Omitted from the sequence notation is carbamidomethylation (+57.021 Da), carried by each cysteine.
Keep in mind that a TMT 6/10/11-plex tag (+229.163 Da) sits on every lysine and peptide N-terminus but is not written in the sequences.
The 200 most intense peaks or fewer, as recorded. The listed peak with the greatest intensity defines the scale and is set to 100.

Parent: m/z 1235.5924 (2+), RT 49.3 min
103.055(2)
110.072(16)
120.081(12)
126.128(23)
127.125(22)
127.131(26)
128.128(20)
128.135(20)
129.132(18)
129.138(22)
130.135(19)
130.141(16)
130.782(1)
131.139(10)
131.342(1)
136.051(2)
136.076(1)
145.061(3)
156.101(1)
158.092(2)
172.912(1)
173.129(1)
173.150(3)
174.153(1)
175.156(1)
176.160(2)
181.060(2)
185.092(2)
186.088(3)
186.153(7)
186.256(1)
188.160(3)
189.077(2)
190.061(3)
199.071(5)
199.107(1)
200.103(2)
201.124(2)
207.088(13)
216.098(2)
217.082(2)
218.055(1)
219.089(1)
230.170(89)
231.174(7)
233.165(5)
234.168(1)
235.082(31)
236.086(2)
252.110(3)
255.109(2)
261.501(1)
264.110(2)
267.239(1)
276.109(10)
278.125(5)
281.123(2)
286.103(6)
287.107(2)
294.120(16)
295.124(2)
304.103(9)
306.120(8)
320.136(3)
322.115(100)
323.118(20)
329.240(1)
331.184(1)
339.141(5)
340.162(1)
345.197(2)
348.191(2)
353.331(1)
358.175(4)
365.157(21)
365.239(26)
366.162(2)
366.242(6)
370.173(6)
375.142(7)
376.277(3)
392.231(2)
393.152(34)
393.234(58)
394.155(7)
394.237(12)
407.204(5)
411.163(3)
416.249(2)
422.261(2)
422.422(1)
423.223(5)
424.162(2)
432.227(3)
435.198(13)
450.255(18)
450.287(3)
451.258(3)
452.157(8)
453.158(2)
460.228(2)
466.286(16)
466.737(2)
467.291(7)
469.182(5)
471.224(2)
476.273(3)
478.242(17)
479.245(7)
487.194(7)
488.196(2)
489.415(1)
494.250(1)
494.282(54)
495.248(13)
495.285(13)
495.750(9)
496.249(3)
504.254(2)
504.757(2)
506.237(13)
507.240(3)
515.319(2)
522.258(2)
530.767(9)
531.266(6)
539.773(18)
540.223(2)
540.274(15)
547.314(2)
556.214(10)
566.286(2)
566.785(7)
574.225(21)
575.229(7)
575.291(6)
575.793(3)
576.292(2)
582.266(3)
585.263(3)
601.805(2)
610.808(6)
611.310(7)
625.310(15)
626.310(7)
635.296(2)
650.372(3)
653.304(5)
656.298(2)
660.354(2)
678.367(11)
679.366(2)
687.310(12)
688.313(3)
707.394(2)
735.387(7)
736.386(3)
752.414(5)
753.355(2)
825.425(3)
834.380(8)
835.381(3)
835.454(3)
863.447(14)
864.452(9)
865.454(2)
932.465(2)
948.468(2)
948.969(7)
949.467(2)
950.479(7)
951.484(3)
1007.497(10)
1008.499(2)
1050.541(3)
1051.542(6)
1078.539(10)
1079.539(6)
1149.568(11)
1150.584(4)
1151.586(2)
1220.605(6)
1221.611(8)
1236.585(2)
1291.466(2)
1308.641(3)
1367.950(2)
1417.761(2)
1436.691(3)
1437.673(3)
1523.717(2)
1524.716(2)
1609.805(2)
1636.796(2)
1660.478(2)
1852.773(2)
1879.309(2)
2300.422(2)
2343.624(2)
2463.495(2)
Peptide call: YTPSGQSGAAASESLFISN(-nh3)HAY
Match probability: 65%
Identified fragments: 487.194 y4; 574.225 y5 +S; 687.310 y6 +I; 834.380 y7 +F; 393.234 b1 +Y; 494.282 b2 +T; 678.367 b4 +PS; 735.387 b5 +G; 863.447 b6 +Q; 950.479 b7 +S; 1007.497 b8 +G; 1078.539 b9 +A; 1149.568 b10 +A; 1220.605 b11 +A; 1436.691 b13 +SE; 1523.717 b14 +S; 1636.796 b15 +L; 469.182 y4-H2O; 556.214 y5-H2O; 476.273 b2-H2O; 660.354 b4-H2O; 932.465 b7-H2O; 365.239 a1; 466.286 a2; 650.372 a4; 707.394 a5; 835.454 a6; 1050.541 a9; 200.103 internal-GAA; 216.098 internal-SGA; 304.103 internal-SN(-nh3)H-H2O; 306.120 internal-N(-nh3)HA; 322.115 internal-SN(-nh3)H; 348.191 internal-SLF; 370.173 internal-PSGQ; 393.152 internal-SN(-nh3)HA; 435.198 internal-ISN(-nh3)H; 110.072 H immonium; 120.081 F immonium; 136.076 Y immonium; 230.170 intact tag; 126.128 tag reporter; 127.125 tag reporter; 127.131 tag reporter; 128.128 tag reporter; 128.135 tag reporter; 129.132 tag reporter; 129.138 tag reporter; 130.135 tag reporter; 130.141 tag reporter; 131.139 tag reporter; 231.174 intact tag 13C; 323.118 internal-SN(-nh3)H 13C; 366.242 a1 13C; 394.155 internal-SN(-nh3)HA 13C; 394.237 b1 13C; 467.291 a2 13C; 488.196 y4 13C; 495.285 b2 13C; 575.229 y5 13C; 679.366 b4 13C; 688.313 y6 13C; 736.386 b5 13C; 835.381 y7 13C; 864.452 b6 13C; 865.454 b6 13C2; 951.484 b7 13C; 1008.499 b8 13C; 1079.539 b9 13C; 1221.611 b11 13C; 1524.716 b14 13C

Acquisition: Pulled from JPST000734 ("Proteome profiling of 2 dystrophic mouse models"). Source species: Mus musculus. Experimental condition: strain: C57BL/6 background; material: tibialis anterior muscle; health: mixed: healthy and Duchenne muscular dystrophy models; multiplexed genotypes: wild type, mdx, mdx52 (3 mice each); fraction: IEF fraction 24. Protease: trypsin. The instrument in this experiment was Q Exactive; ions were fragmented by HCD.